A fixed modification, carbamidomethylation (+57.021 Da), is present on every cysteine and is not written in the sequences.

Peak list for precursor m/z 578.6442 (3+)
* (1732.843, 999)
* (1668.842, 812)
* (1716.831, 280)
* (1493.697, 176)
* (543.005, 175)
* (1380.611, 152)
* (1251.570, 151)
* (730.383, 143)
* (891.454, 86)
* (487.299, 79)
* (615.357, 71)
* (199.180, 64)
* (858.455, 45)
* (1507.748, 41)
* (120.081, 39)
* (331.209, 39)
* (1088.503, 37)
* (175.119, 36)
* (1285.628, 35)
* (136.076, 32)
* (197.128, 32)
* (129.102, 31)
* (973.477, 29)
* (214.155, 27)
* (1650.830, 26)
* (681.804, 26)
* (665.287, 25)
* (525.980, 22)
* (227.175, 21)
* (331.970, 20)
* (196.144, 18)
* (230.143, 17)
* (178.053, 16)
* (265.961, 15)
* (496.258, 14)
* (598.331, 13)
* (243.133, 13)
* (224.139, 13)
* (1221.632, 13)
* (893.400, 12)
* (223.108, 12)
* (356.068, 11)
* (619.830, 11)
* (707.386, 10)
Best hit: IIKDGSYNIDQGVGVR
How sure: fairly confident, 90%
Modifications: none; Molecular formula: C75H124N22O25; Calculated mass: 1732.9108 Da; From protein: Metalloprotease TldD (tldD, P0AGG8); Location: 54-69; Observed mass: 1732.911 Da; Stretches of unproven order: K3-N8, G12-V13, G14-V15
Assigned peaks: Y immonium at 136.076; y(1) at 175.119; a(2) at 199.180; b(2) at 227.175; y(3) at 331.209; y(5) at 487.299; y(6)-17 at 598.331; y(6) at 615.357; y(7) at 730.383; b(8) at 891.454; y(14) at 1507.748

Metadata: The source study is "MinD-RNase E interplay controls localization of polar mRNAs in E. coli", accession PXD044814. The sample under study is from Escherichia coli. Sample conditions: strain: chi1488 (minicell-producing); material: minicells (cell poles); extract: anti-GFP pull-down of MS2-GFP-bound RNA, on-bead tryptic digest. The peptides result from digestion with trypsin. Instrument used: Q Exactive Plus. These are deconvoluted peaks, so an ion of higher charge, the precursor included, can appear at its 1+ m/z.